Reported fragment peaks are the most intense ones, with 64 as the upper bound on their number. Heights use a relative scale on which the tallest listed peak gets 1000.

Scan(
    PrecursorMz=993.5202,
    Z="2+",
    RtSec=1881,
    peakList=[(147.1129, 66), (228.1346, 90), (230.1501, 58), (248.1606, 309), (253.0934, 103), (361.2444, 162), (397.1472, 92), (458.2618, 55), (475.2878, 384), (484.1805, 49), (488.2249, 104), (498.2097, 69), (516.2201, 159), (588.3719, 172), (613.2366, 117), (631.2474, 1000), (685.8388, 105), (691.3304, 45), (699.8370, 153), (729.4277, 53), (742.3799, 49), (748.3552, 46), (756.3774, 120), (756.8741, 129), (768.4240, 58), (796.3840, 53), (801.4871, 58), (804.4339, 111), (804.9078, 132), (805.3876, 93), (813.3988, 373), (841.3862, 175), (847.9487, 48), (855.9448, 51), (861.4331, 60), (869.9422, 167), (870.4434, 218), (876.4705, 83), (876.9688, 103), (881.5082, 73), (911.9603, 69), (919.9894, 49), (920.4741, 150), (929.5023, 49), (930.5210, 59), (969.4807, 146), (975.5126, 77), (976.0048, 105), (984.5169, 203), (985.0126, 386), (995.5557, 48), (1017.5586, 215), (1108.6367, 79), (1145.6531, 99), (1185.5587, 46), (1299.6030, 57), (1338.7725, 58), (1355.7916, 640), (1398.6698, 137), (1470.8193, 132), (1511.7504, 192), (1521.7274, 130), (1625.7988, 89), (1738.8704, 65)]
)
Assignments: {"631.2474": "b6", "1355.7916": "y12", "985.0126": "precursor-NH3(2+)", "475.2878": "y4", "813.3988": "b15(2+)", "248.1606": "y2", "870.4434": "b16(2+) 13C", "1017.5586": "y9", "984.5169": "precursor-H2O(2+)", "1511.7504": "b14", "841.3862": "b8", "588.3719": "y5", "869.9422": "b16(2+)", "361.2444": "y3", "516.2201": "b5", "699.8370": "b13(2+)", "920.4741": "b17(2+)", "969.4807": "b9", "1398.6698": "b13", "1470.8193": "y13", "756.8741": "b14(2+) 13C", "756.3774": "b14(2+)", "613.2366": "b6-H2O", "804.4339": "y14(2+)", "488.2249": "a5", "253.0934": "HD internal", "876.9688": "y16(2+) 13C", "1145.6531": "y10", "397.1472": "GSHD internal", "228.1346": "IN internal", "1625.7988": "b15", "876.4705": "y16(2+)", "911.9603": "b17-NH3(2+)", "498.2097": "b5-H2O", "147.1129": "y1", "1738.8704": "b16", "861.4331": "b16-NH3(2+)", "930.5210": "y8", "1338.7725": "y12-NH3", "801.4871": "y7", "230.1501": "y2-H2O", "1299.6030": "b12", "458.2618": "y4-NH3", "919.9894": "y17(2+)", "1185.5587": "b11", "691.3304": "b13-NH3(2+)"}
Candidates:
1. FSGSHDPLKSENVINITK (confidence 0.99)
Calculated monoisotopic mass: 1985.0218 Da
Intensity explained: 85%
Bond coverage: 15 of 17
Protein match: Phosphoglucosamine mutase (glmM, Q7MYY3)
Species: Photorhabdus laumondii
Neutral mass: 1985.026 Da
Order taken from the database: G3-S4, P7-L8

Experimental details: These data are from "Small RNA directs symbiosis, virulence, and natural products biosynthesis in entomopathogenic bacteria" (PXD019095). The sample material stems from Photorhabdus laumondii. Cleavage enzyme: trypsin. Acquisition was done on Q Exactive.